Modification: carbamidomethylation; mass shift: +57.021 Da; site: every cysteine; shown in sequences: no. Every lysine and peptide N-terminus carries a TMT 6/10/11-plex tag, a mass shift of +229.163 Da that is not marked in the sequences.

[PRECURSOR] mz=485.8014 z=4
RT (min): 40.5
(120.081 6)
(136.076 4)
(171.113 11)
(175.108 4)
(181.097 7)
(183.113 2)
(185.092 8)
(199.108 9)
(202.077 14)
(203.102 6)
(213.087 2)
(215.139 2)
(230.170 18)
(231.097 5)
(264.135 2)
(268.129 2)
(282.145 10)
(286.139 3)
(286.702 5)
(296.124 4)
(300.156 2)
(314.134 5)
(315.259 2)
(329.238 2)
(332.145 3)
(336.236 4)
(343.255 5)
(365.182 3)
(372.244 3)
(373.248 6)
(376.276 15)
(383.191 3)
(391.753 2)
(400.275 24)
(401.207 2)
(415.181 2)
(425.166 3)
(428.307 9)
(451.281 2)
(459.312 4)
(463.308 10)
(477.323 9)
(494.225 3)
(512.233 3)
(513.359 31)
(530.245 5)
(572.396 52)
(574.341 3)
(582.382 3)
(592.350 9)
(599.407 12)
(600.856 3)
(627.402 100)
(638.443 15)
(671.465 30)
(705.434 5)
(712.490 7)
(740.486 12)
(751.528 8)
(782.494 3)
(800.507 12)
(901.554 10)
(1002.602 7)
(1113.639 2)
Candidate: LGLNIPTTTEVLT(-18.01)K
Probability: 0.80
Next best: other 0.20
Observed mass: 1939.176 Da
Identified fragments:
m/z 171.113: int. GL
m/z 175.108: int. TT-CO
m/z 181.097: int. PT-H2O
m/z 185.092: int. TT-H2O
m/z 199.108: int. PT
m/z 203.102: int. TT
m/z 213.087: int. TE-H2O
m/z 230.170: cleaved tag
m/z 231.097: int. TE
m/z 282.145: int. PTT-H2O
m/z 286.702: y3^2
m/z 300.156: int. PTT
m/z 314.134: int. TTE-H2O
m/z 315.259: a1
m/z 332.145: int. TTE
m/z 336.236: y4^2
m/z 343.255: b1
m/z 376.276: y1
m/z 391.753: y5-H2O^2
m/z 400.275: b2
m/z 451.281: y6^2
m/z 459.312: y2
m/z 513.359: b3
m/z 530.245: int. PTTTE
m/z 572.396: y3
m/z 599.407: a4
m/z 600.856: y9^2
m/z 627.402: b4
m/z 671.465: y4
m/z 712.490: a5
m/z 740.486: b5
m/z 782.494: y5-H2O
m/z 800.507: y5
m/z 901.554: y6
m/z 1002.602: y7

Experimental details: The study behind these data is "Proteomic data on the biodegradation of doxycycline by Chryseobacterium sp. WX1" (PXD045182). Sample origin: Chryseobacterium sp. P567. The digesting enzyme was trypsin. Mass spectrometer: Orbitrap Exploris 480. Fragmentation method: HCD.